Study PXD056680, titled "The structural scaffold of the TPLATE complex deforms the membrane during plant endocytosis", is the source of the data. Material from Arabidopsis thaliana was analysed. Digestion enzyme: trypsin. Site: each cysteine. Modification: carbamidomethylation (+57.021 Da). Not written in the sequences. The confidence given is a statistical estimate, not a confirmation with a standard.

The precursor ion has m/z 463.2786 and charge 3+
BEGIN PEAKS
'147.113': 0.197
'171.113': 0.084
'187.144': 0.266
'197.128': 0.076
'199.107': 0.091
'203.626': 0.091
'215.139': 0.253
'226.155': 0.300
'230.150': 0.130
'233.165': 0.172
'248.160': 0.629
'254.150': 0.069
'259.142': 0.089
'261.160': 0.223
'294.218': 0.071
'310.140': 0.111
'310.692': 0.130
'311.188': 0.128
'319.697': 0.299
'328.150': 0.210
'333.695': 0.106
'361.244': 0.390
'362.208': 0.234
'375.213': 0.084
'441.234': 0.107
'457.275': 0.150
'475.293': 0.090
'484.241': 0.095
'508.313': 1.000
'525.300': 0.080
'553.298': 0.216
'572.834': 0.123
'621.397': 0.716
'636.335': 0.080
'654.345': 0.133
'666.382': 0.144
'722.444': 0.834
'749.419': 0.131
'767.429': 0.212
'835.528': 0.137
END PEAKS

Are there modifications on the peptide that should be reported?
No, none.

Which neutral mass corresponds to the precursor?
1386.814 Da, from (m/z − 1.00728) × 3.

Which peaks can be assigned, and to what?
y1 +K 147.11, y2 +T 248.16, y3 +L 361.24, y4 +F 508.31, y5 +L 621.40, y6 +T 722.44, y7 +L 835.53, b2 +PK 226.16, b5 +PTE 553.30, b6 +L 666.38, b6++ 333.70, b7 +T 767.43, y2-H2O 230.15, y10-H2O++ 572.83, b4-H2O++ 203.63, b7-H2O 749.42, b7-H2O++ 375.21, a5 525.30, parent-H2O+++ 457.28, internal PT-CO 171.11, internal LT-CO 187.14, internal LT-H2O 197.13, internal PT 199.11, internal LT 215.14, internal LF-CO 233.17, internal LF 261.16, internal PTE-H2O 310.14, internal PTE 328.15, internal TLF 362.21, internal PTEL 441.23, internal LTLF 475.29

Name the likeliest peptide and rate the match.
PKPTELTLFLTK
Probability: 0.99
Close rivals: none

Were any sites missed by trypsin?
No site was missed.

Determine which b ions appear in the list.
b2, b5, b6 and b7.